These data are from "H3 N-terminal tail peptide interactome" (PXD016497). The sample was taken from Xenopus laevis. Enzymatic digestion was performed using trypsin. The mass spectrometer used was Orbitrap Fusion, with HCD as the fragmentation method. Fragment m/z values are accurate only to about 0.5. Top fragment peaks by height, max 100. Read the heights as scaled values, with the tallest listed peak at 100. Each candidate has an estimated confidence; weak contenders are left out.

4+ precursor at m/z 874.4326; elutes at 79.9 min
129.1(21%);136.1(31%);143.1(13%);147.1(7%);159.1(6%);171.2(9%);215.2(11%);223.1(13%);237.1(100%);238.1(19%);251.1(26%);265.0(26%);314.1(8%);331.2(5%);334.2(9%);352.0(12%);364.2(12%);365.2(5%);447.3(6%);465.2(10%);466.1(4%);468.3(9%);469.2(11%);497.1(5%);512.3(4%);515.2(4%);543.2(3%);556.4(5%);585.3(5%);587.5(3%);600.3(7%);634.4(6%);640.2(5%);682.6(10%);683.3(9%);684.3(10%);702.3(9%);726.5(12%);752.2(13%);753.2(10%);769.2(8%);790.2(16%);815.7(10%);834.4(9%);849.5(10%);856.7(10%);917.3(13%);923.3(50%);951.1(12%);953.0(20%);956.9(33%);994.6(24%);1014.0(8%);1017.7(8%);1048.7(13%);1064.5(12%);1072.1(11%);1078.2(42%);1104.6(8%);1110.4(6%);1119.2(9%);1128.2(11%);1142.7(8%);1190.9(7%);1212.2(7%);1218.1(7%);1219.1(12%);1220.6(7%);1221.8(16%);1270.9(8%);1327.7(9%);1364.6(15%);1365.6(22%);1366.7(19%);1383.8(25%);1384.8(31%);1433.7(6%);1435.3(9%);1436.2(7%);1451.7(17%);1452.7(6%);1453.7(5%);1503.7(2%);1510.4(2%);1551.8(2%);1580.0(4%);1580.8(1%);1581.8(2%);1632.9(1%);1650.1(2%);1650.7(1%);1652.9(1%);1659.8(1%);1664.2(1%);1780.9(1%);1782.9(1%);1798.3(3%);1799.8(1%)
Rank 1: TYSYLTPDLWKETVFAKSPYQEYTDHLAK
Match confidence: 99%
Chemical formula: C164H236N36O49
Calculated monoisotopic mass: 3493.7082 Da
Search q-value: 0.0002
Observed mass: 3493.701 Da
Stretches of unproven order: T1-Y2, P7-W10, E12-V14, Q21-Y23, T24-D25, L27-A28
Ions assigned: 237.1 a(2) | 923.3 b(15)++ or b(8)-H2O | 956.9 y(24)+++ | 136.1 imm. Y | 265.0 b(2) | 1383.8 y(23)++ | 129.1 y(1)-H2O | 1451.7 y(12) | 790.2 y(13)++ | 1364.6 y(11) | 1048.7 y(26)+++ | 352.0 b(3) | 1064.5 y(18)++ | 726.5 y(12)++ | 1128.2 y(19)++ | 684.3 y(6) | 849.5 b(14)++ | 1119.2 y(19)-H2O++ | 468.3 y(4) | 1014.0 b(17)-NH3++ or b(17)-H2O++ | 314.1 y(3)-NH3 | 1104.6 y(9) | 147.1 y(1) | 1212.2 y(20)-H2O++ | 1433.7 y(12)-H2O | 634.4 y(10)++ | 1452.7 y(12) isotope | 159.1 imm. W | 331.2 y(3) | 497.1 b(4)-H2O | 515.2 b(4) | 1650.7 y(14)